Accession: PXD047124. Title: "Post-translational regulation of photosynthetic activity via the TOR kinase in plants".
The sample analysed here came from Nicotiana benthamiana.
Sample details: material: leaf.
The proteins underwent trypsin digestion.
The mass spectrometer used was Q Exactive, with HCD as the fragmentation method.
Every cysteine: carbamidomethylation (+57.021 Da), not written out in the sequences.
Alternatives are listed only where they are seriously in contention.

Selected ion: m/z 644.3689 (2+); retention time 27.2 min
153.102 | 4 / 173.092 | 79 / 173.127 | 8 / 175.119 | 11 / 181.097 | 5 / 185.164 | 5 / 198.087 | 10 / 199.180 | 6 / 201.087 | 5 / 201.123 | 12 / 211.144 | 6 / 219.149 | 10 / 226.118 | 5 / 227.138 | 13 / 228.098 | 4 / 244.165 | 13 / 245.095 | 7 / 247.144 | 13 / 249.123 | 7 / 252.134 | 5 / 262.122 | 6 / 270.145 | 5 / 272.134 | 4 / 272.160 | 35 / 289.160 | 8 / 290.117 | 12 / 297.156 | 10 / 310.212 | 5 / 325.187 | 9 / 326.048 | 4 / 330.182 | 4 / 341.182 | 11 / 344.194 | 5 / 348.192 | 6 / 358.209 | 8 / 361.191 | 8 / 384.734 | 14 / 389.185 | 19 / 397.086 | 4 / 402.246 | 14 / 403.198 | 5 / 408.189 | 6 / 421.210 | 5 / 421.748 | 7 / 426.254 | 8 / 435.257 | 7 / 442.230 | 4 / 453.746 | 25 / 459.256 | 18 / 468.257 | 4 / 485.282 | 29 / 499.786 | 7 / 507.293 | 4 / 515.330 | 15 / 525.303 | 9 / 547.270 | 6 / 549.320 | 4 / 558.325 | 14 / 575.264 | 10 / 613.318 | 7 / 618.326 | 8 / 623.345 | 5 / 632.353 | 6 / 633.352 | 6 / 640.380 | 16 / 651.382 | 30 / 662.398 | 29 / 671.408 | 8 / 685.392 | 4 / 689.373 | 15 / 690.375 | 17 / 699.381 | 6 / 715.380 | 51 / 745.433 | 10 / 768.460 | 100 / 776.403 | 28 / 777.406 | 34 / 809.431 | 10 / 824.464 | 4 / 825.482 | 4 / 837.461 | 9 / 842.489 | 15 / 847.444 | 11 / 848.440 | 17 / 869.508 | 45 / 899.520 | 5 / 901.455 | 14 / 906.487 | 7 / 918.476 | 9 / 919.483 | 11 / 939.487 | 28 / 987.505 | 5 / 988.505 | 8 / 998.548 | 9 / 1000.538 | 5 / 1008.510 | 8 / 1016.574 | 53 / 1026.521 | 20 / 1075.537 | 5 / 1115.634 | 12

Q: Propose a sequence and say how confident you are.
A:
1) TAVFTPLVTNPK 99%

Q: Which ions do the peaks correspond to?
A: y2 at 244.165, y3 at 358.209, y4 at 459.256, y5 at 558.325, y6 at 671.408, y7 at 768.460, y7²⁺ at 384.734, y8 at 869.508, y8²⁺ at 435.257, y9 at 1016.574, y10 at 1115.634, b2 at 173.092, b3 at 272.160, y2-NH3 at 227.138, y3-NH3 at 341.182, y4-NH3 at 442.230, y8-H2O²⁺ at 426.254, y9-H2O²⁺ at 499.786, y10-H2O²⁺ at 549.320, internal-PLV at 310.212, internal-VFT-H2O at 330.182, internal-VFT at 348.192, internal-PLVTN at 525.303